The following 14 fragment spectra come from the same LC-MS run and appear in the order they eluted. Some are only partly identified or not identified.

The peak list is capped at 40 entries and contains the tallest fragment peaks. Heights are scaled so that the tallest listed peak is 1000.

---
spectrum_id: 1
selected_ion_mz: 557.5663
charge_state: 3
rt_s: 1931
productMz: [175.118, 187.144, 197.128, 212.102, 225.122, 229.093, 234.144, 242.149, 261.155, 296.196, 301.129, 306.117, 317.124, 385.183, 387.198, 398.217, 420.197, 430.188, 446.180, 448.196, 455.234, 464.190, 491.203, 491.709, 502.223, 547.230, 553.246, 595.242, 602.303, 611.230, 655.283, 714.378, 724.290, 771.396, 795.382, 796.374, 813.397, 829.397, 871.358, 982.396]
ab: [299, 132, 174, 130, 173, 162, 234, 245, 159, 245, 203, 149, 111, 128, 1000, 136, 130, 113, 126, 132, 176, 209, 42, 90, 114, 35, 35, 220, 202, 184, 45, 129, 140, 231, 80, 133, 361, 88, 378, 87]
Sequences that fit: {"H[+15.9949]YFM[+15.9949]SC[+57.0215]PNFGHGGK": "70%"}
Labelled peaks: 261.155: y3; 306.117: b4^2; 317.124: b2; 398.217: y4; 446.180: b3-H2O; 455.234: y5; 464.190: b3; 547.230: b4-CH4SO; 553.246: PNFGH internal; 595.242: y11-H2O^2; 602.303: y6; 611.230: b4; 796.374: y8-NH3; 813.397: y8

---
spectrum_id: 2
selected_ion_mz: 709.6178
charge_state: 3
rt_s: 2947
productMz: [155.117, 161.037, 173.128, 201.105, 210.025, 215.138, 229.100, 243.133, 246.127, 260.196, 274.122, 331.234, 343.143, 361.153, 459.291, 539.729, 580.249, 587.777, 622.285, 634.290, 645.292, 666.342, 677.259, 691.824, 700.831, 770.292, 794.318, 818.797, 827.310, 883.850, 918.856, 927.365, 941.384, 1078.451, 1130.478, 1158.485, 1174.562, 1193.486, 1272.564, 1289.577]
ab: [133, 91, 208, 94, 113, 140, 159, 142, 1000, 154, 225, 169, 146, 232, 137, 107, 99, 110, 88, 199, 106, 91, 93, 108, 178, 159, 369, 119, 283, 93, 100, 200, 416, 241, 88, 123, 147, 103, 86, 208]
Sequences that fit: {"C[+57.0215]LSLNGEC[+57.0215]DHFC[+57.0215]NNSGSR": "75%"}
Labelled peaks: 246.127: a2; 274.122: b2; 343.143: b3-H2O; 361.153: b3; 539.729: y9^2; 634.290: y6; 645.292: b6; 677.259: y11^2; 770.292: y13^2; 794.318: y7; 818.797: y14-NH3^2; 827.310: y14^2; 883.850: y15^2; 918.856: y16-NH3^2; 927.365: y16^2; 941.384: y8; 1078.451: y9; 1193.486: y10

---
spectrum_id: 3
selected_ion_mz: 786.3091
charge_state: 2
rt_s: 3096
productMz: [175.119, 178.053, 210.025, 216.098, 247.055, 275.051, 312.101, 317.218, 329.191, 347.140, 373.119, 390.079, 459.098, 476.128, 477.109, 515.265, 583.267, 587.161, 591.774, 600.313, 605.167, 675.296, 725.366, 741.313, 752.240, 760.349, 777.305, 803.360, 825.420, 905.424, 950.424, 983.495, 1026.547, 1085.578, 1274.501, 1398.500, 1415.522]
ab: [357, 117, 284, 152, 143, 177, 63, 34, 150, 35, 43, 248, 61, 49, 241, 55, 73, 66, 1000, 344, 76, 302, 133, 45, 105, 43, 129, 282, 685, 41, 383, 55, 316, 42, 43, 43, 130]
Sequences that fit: {"C[+39.9949]MDSQFQC[+57.0215]SNRR": "70%"}
Labelled peaks: 175.119: y1; 216.098: SQ internal; 247.055: a2; 275.051: b2; 390.079: b3; 459.098: b4-H2O; 477.109: b4; 515.265: y4-NH3; 583.267: y9-NH3^2; 587.161: b5-H2O; 591.774: y9^2; 605.167: b5; 675.296: y5-NH3; 752.240: b6; 777.305: precursor-H2O^2; 803.360: y6-NH3; 950.424: y7-NH3

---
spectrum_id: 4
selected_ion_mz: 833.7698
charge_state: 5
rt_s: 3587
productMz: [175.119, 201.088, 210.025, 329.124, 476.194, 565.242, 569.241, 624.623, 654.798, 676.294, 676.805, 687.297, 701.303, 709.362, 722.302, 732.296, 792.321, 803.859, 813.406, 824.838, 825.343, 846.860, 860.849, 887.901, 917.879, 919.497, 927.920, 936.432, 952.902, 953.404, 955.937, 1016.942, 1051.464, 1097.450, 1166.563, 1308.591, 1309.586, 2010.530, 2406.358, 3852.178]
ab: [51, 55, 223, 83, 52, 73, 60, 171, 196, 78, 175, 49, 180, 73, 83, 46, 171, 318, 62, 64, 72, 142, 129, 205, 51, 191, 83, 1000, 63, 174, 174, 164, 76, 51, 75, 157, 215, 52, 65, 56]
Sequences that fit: {"C[+57.0215]SC[+57.0215]THQQDTHTNLHIAQC[+57.0215]VPPVC[+57.0215]DHSC[+57.0215]PLGSVYQR as its M+2 isotope": "85%"}
Source protein: von Willebrand factor (vwf, A0ABM3CDC4)
Order not fixed by the main ion series: C1-L13, I15-A16, C18-V19, P21-H25, S26-C27, P28-L29, G30-Q34
Labelled peaks: 175.119: y1; 569.241: PPVC[+57.0215]D internal; 624.623: y16^3; 709.362: y6; 792.321: b13^2; 860.849: b14^2; 887.901: y15^2; 919.497: y8; 927.920: y16-NH3^2; 936.432: y16^2; 952.902: b16^2; 953.404: b16^2 13C; 1016.942: b17^2; 1166.563: y10

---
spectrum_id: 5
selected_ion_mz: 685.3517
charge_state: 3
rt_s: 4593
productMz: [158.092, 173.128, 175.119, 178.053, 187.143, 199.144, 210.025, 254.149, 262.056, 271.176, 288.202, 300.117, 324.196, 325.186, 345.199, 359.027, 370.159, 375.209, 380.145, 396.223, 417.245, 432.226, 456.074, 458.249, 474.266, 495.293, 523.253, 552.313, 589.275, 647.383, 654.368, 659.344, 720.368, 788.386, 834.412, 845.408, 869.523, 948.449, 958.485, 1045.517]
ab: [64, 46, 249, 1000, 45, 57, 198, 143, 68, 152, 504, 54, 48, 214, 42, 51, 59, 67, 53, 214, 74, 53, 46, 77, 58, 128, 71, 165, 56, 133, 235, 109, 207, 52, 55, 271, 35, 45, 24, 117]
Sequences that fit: {"[+26.0157]-VQAAVGPMTESLGQGQGQAAK": "40%"}
Labelled peaks: 254.149: b2; 271.176: y3-H2O; 325.186: b3; 396.223: b4; 417.245: y4; 474.266: y5; 495.293: b5; 552.313: b6; 659.344: y7

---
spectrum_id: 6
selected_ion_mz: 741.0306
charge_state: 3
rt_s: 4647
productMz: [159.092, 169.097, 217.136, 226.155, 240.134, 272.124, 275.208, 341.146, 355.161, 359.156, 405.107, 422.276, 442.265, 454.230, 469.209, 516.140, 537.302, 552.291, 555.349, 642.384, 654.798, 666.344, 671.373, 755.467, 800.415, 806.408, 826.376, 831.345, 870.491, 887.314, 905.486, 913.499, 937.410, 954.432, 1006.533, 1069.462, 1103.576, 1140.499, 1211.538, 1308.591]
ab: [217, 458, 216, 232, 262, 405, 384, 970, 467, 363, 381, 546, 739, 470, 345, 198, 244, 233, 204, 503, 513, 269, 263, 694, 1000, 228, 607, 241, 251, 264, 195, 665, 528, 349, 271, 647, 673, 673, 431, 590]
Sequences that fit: {"[+43.0058]-DLSLKAELPAADQC[+57.0215]EDFKK": "90%"}
Order not fixed by the main ion series: D1-L2, L4-A6
Labelled peaks: 169.097: PA internal; 240.134: PAA internal; 272.124: b2; 275.208: y2; 341.146: b3-H2O; 355.161: PAAD internal; 359.156: b3; 405.107: C[+57.0215]ED internal; 422.276: y3; 442.265: LKAE internal; 454.230: b4-H2O; 469.209: y7-NH3^2; 537.302: y4; 654.798: y11^2; 666.344: y5; 671.373: b6; 800.415: b7; 826.376: y6; 913.499: b8; 937.410: y7-NH3; 954.432: y7; 1069.462: y8; 1140.499: y9; 1211.538: y10; 1308.591: y11

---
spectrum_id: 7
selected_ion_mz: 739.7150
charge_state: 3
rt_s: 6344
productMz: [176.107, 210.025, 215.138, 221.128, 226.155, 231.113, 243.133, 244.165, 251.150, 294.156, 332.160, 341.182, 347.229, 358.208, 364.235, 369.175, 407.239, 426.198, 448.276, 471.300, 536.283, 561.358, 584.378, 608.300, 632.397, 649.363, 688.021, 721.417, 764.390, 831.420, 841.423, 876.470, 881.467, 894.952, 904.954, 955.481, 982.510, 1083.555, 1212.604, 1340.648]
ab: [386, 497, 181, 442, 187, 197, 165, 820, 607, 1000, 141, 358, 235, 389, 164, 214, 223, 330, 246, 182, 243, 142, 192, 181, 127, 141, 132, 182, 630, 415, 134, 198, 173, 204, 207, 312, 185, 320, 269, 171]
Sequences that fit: {"[+43.0058]-LHLELDLQETTC[+57.0215]HIINPK": "85%"}
Source protein: Alpha-2-HS-glycoprotein 1 (ahsg1, A0A1S3KKE9)
Order not fixed by the main ion series: L1-H2, C12-H13, P17-K18
Labelled peaks: 215.138: LE-CO internal; 226.155: y2-H2O; 243.133: LE internal; 244.165: y2; 251.150: HL internal; 294.156: b2; 341.182: y3-NH3; 358.208: y3; 364.235: HII internal; 407.239: b3; 536.283: b4; 584.378: y5; 649.363: b5; 764.390: b6; 841.423: y14^2; 881.467: y7; 982.510: y8; 1083.555: y9; 1212.604: y10; 1340.648: y11

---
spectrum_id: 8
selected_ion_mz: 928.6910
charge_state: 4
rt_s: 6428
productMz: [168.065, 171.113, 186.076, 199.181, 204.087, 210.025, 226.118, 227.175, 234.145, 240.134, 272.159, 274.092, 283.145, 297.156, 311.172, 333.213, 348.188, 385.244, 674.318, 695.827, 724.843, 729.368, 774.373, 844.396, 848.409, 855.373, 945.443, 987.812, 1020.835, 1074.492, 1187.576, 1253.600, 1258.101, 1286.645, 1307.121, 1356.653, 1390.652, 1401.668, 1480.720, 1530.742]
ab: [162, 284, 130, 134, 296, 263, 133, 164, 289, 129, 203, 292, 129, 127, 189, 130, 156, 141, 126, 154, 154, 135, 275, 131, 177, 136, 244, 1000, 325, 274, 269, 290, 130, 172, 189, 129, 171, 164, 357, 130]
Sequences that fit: no confident match

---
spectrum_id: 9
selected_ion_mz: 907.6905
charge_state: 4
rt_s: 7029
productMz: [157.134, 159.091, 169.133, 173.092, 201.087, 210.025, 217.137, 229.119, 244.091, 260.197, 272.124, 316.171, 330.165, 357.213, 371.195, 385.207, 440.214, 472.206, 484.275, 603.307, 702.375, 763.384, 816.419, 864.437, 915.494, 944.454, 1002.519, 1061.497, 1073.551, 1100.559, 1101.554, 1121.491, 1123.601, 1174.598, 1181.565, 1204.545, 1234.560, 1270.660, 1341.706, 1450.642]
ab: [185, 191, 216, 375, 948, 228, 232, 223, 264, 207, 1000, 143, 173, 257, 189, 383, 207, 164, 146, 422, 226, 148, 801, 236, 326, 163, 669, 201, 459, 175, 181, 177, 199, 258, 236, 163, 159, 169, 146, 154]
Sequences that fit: {"AEAIVSESTSYTHDITIDLQDYTASVNVNNDLK as its M+1 isotope": "90%"}
Source protein: Apolipoprotein B-100 isoform X1 (apobb.1, A0A1S3M8X5)
Order not fixed by the main ion series: A1-E2, S6-Y22, N29-D31, L32-K33
Labelled peaks: 173.092: a2; 201.087: b2; 229.119: DI internal; 244.091: QD internal; 260.197: y2; 272.124: b3; 330.165: DIT internal; 357.213: y3-H2O; 385.207: b4; 472.206: DLQD internal; 484.275: b5; 603.307: y5; 702.375: y6; 816.419: y7; 915.494: y8; 1002.519: y9; 1073.551: y10; 1174.598: y11

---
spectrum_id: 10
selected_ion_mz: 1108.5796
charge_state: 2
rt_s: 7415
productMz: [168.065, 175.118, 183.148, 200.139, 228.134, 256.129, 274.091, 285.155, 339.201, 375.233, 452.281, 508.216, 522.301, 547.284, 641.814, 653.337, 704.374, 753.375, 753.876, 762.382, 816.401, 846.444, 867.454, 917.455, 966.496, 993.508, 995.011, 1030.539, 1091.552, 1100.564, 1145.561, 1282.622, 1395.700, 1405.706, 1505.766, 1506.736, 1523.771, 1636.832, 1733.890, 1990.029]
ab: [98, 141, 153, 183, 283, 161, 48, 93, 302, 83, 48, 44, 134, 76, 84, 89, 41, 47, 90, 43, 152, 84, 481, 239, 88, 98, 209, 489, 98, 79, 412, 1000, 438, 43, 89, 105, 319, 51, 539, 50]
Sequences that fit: {"NLGPTPIQIHDLTYMFLSR": "99%"}
Order not fixed by the main ion series: N1-L2, P4-T5, L17-S18
Labelled peaks: 175.118: y1; 200.139: a2; 228.134: b2; 256.129: GPT internal; 285.155: b3; 339.201: PIQ internal; 375.233: y3; 452.281: PIQI internal; 522.301: y4; 641.814: y10^2; 653.337: y5; 704.374: PIQIHD internal; 753.375: y12-H2O^2; 753.876: y12-NH3^2; 762.382: y12^2; 816.401: y6; 867.454: y14^2; 917.455: y7; 966.496: y16^2; 995.011: y17^2; 1030.539: y8; 1145.561: y9; 1282.622: y10; 1395.700: y11; 1505.766: y12-H2O; 1506.736: y12-NH3; 1523.771: y12; 1636.832: y13; 1733.890: y14

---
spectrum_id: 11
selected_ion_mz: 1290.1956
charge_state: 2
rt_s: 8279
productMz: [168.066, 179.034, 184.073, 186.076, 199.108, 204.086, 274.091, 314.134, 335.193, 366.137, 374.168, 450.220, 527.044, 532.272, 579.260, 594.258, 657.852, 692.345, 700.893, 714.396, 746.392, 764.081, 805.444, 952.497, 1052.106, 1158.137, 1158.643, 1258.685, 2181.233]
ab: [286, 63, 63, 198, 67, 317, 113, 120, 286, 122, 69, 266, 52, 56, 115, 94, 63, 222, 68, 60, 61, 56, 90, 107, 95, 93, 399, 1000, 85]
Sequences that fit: {"SLPDTIM[+15.9949]LNRPFLLFILEDSTK": "85%"}
Source protein: Alpha-1-antitrypsin homolog (LOC106608112, A0A1S3SAE4)
Order not fixed by the main ion series: S1-L14, F15-I16, S20-K22
Labelled peaks: 314.134: PDT internal; 335.193: y3; 450.220: y4; 579.260: y5; 692.345: y6; 952.497: y8

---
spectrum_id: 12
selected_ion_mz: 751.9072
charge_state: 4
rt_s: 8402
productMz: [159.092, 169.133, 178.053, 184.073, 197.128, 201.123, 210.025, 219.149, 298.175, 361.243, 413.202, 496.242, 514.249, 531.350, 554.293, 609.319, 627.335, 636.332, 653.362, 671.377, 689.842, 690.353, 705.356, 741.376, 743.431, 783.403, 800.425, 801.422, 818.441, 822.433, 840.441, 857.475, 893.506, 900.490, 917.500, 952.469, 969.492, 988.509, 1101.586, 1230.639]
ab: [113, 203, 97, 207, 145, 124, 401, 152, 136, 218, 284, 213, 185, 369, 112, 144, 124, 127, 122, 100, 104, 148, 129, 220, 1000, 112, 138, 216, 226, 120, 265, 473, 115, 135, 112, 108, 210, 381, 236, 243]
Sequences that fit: {"VFSLNSGLVP[+15.9949]VTDTINVEIMNPDGITLK as its M+2 isotope": "90%"}
Source protein: Complement C3 isoform X1 (LOC106564830, A0A1S3L7F1)
Order not fixed by the main ion series: V1-G7, P10-V17, P22-D23, G24-I25, T26-K28
Labelled peaks: 201.123: SL internal; 219.149: a2; 361.243: y3; 531.350: y5; 705.356: b7; 743.431: y7; 800.425: b8-H2O; 801.422: b8-NH3; 818.441: b8; 840.441: y8-NH3; 857.475: y8; 900.490: b9-NH3; 917.500: b9; 988.509: y9; 1101.586: y10; 1230.639: y11

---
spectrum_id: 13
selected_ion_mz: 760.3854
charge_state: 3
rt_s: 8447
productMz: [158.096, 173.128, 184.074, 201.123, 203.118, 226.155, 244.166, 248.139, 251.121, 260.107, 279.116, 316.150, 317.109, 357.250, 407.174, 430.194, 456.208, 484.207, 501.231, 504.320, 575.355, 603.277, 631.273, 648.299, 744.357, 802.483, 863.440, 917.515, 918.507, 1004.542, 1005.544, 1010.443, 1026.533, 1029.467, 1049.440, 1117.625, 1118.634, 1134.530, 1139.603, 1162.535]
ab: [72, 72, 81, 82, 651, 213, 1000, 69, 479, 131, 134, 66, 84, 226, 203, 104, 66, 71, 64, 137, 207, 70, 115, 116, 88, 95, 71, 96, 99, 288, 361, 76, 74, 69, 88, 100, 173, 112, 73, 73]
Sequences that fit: not identified

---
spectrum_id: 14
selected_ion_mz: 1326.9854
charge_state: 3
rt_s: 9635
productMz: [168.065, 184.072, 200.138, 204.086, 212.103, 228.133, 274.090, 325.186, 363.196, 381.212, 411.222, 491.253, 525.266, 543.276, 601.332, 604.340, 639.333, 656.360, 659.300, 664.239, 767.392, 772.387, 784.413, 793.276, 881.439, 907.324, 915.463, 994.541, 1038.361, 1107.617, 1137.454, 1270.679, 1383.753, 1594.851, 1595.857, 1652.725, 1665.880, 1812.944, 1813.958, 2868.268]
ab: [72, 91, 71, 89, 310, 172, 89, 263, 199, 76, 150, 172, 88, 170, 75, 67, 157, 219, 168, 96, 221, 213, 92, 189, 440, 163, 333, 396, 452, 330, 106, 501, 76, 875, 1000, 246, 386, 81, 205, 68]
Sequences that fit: {"NLDSLLQMPYGC[+57.0215]GEQNMVLFAPNIYILNYLQSTR as its M+3 isotope": "55%", "NLDSLLQMPYGC[+57.0215]GEQN[+0.9840]MVLFAPNIYILNYLQSTR as its M+2 isotope": "35%", "NLDSLLQMPYGC[+57.0215]GEQ[+0.9840]NMVLFAPNIYILNYLQSTR as its M+2 isotope": "10%"}
The extra dalton could be deamidation or an isotope peak.
Labelled peaks for the first candidate: 200.138: a2; 212.103: PN internal; 228.133: b2; 325.186: PNI internal; 363.196: y3; 491.253: y4; 525.266: b5-H2O; 543.276: b5; 601.332: PNIYI internal; 604.340: y5; 639.333: b6-NH3; 656.360: b6; 664.239: PYGC[+57.0215]GE internal; 767.392: y6; 784.413: b7; 881.439: y7; 915.463: b8; 994.541: y8; 1107.617: y9; 1270.679: y10; 1383.753: y11; 1594.851: y13; 1595.857: y13 13C; 1665.880: y14; 1812.944: y15; 1813.958: y15 13C

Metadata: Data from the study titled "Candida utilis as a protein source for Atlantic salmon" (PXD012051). Sample: Salmo salar. Recorded for this sample: material: blood plasma. The digest was prepared with trypsin. Instrument = Q Exactive.